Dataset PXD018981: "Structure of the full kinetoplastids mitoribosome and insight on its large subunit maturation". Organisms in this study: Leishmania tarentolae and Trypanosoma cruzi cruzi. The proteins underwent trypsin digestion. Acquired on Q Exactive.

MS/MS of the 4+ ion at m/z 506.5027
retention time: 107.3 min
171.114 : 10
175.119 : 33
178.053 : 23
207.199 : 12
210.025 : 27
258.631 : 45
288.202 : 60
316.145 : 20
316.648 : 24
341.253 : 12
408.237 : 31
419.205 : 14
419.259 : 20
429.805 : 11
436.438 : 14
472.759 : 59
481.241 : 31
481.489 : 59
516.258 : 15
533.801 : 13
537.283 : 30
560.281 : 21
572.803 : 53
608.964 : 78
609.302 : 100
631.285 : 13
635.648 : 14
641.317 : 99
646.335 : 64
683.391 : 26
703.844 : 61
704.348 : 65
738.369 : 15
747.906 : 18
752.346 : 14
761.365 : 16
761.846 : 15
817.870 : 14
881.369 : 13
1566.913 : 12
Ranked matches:
1) TPFRN(deam)DFAEERLEELR - 0.90
2) TPFR(cit)NDFAEERLEELR - 0.05
PTMs: deamidation on N5
Formula: C88H135N25O30
Error: +0.5 ppm
Intensity explained: 71%
Cleavages seen: 11 of 15
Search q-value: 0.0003
Measured neutral mass: 2021.982 Da
Labelled peaks, assuming the first: y14+++ M+1 (609.302), y15+++ (641.317), y14+++ (608.964), y11++ M+1 (704.348), y10++ (646.335), y11++ (703.844), y2 (288.202), y15++++ M+1 (481.489), y7++ (472.759), y9++ (572.803), y1 (175.119), y15++++ (481.241), y6++ (408.237), y8++ (537.283), y12++ (761.365), internal-PFRN(deam) (516.258), internal-FRN(deam) (419.205), y12-H2O++ (752.346), internal-PFRN(deam)D (631.285), a2 (171.114)